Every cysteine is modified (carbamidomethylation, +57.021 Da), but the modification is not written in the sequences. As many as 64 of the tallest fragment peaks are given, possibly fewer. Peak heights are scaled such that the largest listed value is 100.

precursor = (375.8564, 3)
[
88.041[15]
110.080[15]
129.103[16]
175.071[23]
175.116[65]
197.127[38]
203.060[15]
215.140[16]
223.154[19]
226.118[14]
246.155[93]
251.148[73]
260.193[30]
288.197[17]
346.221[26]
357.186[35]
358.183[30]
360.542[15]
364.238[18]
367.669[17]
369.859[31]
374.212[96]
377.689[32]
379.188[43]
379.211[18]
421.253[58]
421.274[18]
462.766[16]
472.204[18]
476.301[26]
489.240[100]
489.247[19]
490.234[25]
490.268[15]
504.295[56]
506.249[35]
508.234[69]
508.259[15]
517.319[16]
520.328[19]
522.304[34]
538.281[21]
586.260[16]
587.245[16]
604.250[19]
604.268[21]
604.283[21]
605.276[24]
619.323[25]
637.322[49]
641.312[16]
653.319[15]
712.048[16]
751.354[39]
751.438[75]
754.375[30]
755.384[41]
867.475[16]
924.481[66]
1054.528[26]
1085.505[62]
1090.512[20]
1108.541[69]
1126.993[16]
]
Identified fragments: y1+ = 175.116 | y2+ = 246.155 | y3+ = 374.212 | y4+ = 489.240 | y5+ = 604.268 | b2+ = 251.148 | b3+ = 364.238 | b4+ = 421.253 | b5+ = 522.304 | b6+ = 637.322 | y3-NH3+ = 357.186 | y5-H2O+ = 586.260 | y5-NH3+ = 587.245 | b3-H2O+ = 346.221 | b5-H2O+ = 504.295 | b6-H2O+ = 619.323 | a2+ = 223.154 | prec-H2O+++ = 369.859
Putative peptide: HLLGTDDQAR [high]
Calculated monoisotopic mass: 1124.5574 Da
Error: -8.9 ppm
Matched intensity: 40%
Bond coverage: 8 of 9
Neutral mass: 1124.547 Da

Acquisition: Recorded for this sample: organism: Helicobacter pylori. Enzyme used for proteolysis: trypsin.